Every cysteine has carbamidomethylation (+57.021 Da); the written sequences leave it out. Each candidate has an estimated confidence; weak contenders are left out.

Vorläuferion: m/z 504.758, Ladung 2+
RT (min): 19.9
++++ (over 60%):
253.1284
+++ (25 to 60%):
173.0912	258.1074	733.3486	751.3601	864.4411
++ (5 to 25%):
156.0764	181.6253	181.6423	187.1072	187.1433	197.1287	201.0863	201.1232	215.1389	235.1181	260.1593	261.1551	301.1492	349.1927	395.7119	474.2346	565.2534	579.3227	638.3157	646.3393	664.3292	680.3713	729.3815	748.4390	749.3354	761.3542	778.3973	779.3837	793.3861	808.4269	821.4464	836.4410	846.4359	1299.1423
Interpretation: AEGATGGLVPH
Match probability: 99%
PTMs: none | Calculated mass: 1007.5036 Da | Species: Saccharomyces cerevisiae | Precursor neutral mass: 1007.501 Da | Order taken from the database: A1-E2, G6-V9
Peak annotations: {"y1": 156.08, "a2": 173.09, "b2": 201.09, "y2-H2O": 235.12, "y2": 253.13, "b3": 258.11, "y9-H2O^2+": 395.71, "y6": 579.32, "y7": 680.37, "y9": 808.43}

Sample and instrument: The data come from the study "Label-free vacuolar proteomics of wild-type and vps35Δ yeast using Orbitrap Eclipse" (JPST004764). The sample is from Saccharomyces cerevisiae. Experimental condition: strain: BY4741; material: isolated vacuoles; genotype: wild type; time: stationary phase. The proteins had been digested by trypsin. Acquisition details: instrument Orbitrap Eclipse, fragmentation HCD.